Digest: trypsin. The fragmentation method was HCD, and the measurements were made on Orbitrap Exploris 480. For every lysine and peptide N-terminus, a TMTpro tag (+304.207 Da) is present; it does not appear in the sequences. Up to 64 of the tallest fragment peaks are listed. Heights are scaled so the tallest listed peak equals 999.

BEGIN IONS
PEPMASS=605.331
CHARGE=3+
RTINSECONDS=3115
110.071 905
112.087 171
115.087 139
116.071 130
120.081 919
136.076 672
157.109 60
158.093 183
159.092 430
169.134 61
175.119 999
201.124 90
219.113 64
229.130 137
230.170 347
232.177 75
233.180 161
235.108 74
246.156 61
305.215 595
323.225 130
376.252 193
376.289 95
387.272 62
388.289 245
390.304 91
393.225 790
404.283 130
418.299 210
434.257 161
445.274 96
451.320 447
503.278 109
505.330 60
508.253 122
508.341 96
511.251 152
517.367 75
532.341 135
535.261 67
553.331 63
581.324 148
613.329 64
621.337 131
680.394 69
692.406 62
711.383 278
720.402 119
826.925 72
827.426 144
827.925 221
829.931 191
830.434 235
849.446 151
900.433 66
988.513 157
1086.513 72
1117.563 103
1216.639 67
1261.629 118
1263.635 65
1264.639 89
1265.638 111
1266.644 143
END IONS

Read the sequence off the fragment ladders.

Precursor m/z 605.331, charge 3+, neutral mass 1812.971 Da.

y ions, from the C-terminus, starting at water plus a proton (19.018):
y1 175.119: +156.101 = R
y2 246.156: +71.037 = A
y3 393.225: +147.069 = F
y4 508.253: +115.028 = D
y5 621.337: +113.084 = L/I
y6 720.402: +99.065 = V
y7 849.446: +129.044 = E
MH+ exceeds the last y ion by 964.53, corresponding to a gap that this step does not resolve

b fragments, read from the N-terminus, starting with one proton (1.007):
b1 434.257: +433.250 = E with the terminal +304.21
b2 581.324: +147.067 = F
b3 680.394: +99.070 = V

From b 680.394, y 849.446 and the neutral mass: 285.15 = a gap (could be E + R, or V + W, in either order)

Sequence with mass gaps: EFV<285.15>EVLDFAR. Leu and Ile weigh the same, so both are written L.

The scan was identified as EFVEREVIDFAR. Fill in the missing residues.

ER weighs 285.144, for the gap of 285.15.
The whole peptide comes to 1812.969 Da, against 1812.971 measured.

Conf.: almost certain
Identified fragments: [(175.119, "y1"), (120.081, "immonium F"), (393.225, "y3"), (305.215, "intact tag"), (711.383, "b9++"), (158.093, "y1-NH3"), (112.087, "immonium R-NH3"), (434.257, "b1"), (988.513, "y8-NH3"), (849.446, "y7"), (581.324, "b2"), (229.130, "y2-NH3"), (621.337, "y5"), (508.253, "y4"), (720.402, "y6"), (503.278, "y8++"), (1117.563, "y9-NH3"), (680.394, "b3"), (1216.639, "y10-NH3"), (553.331, "a2"), (246.156, "y2"), (157.109, "y1-H2O")]